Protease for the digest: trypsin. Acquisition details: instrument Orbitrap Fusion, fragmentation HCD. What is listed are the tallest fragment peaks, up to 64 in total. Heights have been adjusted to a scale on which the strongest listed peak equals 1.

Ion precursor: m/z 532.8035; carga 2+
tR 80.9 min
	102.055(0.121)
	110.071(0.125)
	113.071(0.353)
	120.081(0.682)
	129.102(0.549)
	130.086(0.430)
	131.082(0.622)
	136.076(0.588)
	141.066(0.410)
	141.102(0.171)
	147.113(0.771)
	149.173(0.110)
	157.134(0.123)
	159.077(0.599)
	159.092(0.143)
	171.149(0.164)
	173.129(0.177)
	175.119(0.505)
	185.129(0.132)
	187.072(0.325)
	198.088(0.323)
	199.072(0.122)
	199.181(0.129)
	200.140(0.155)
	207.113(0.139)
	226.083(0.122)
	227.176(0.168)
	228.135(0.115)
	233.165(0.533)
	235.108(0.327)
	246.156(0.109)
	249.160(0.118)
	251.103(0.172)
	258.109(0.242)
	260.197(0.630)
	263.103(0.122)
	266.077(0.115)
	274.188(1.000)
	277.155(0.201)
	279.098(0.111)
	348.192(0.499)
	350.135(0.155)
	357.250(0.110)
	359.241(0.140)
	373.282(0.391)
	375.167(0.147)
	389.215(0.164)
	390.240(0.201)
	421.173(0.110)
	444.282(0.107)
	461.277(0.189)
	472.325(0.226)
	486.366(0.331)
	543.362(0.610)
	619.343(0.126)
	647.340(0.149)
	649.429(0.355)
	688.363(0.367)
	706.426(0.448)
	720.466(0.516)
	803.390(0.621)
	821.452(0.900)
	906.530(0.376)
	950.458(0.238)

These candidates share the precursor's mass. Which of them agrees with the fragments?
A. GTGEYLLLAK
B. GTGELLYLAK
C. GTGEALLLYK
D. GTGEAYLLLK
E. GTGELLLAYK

It's D: GTGEAYLLLK.

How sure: very strong, 99%
Ion assignments:
102.055: imm. E
129.102: y1-18
130.086: y1-17
131.082: a2
136.076: imm. Y
141.066: b2-18
147.113: y1
159.077: b2
198.088: b3-18
258.109: int GEA
260.197: y2
348.192: int AYL
373.282: y3
390.240: int YLL
421.173: int GEAY
461.277: int AYLL
486.366: y4
649.429: y5
720.466: y6
906.530: y8